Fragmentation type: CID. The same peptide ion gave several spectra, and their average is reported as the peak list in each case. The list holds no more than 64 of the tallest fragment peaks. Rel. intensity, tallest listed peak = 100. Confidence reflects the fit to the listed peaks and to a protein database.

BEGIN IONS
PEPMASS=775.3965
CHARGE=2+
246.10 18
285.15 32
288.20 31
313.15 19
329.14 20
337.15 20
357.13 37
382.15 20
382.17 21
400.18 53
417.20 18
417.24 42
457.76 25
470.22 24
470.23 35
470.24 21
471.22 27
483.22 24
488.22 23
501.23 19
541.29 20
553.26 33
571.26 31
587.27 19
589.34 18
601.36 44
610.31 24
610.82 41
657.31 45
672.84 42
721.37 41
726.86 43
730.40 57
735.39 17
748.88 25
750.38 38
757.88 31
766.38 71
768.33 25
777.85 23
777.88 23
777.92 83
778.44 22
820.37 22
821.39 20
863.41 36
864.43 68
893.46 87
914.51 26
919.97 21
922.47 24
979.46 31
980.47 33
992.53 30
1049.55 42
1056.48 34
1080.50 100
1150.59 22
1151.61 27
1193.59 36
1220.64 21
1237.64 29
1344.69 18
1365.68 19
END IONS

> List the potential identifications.
PSGASTGVYEALELR [0.99]

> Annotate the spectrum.
288.20 is y2, 417.24 is y3, 601.36 is y5, 730.40 is y6, 893.46 is y7, 992.53 is y8, 1049.55 is y9, 1150.59 is y10, 1237.64 is y11, 1365.68 is y13, 726.86 is y14 2+, 313.15 is b4, 400.18 is b5, 501.23 is b6, 657.31 is b8, 820.37 is b9, 610.31 is y11-H2O 2+, 382.17 is b5-H2O, 483.22 is b6-H2O, 285.15 is a4, 766.38 is precursor-H2O 2+, 246.10 is internal STG, 1151.61 is y10 M+1

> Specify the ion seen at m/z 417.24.
At m/z 417.24: y3, corresponding to the last 3 residues (ELR), charge 1+.

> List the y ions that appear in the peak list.
y2, y3, y5, y6, y7, y8, y9, y10, y11, y13 and y14.

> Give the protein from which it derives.
Enolase 2 (ENO2, P42895), residues 39 to 53.